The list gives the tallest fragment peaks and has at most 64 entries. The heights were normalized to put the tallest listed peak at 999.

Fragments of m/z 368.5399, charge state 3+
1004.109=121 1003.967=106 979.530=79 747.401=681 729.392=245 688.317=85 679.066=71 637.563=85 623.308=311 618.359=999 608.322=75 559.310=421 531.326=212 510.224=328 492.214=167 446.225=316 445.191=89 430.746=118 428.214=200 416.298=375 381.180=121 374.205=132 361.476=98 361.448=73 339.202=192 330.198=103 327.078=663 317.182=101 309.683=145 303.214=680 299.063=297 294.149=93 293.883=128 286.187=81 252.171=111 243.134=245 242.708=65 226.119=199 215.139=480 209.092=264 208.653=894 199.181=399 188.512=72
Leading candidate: DKLESDLKR (confidence 99%)
Mods: none; Chemical formula: C46H82N14O17; Precursor error: -0.3 ppm; Bond coverage: 7 of 8; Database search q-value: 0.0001; Protein's organism: Saccharomyces cerevisiae
Peaks accounted for:
303.21,y2
416.30,y3
208.65,y3(2+)
531.33,y4
618.36,y5
309.68,y5(2+)
747.40,y6
374.21,y6(2+)
430.75,y7(2+)
330.20,y8(3+)
688.32,b6
286.19,y2-NH3
729.39,y6-H2O
226.12,b2-H2O
339.20,b3-H2O
215.14,LE-CO internal
243.13,LE internal
445.19,LESD internal

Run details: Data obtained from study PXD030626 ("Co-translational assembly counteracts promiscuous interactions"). Taxonomy: Saccharomyces cerevisiae. Sample conditions: material: affinity pull-down eluate. Proteins were subjected to digestion with trypsin. The spectra were recorded on Orbitrap Fusion Lumos. The peak lists were processed by MaxQuant, which moves fragments of known charge to their 1+ m/z.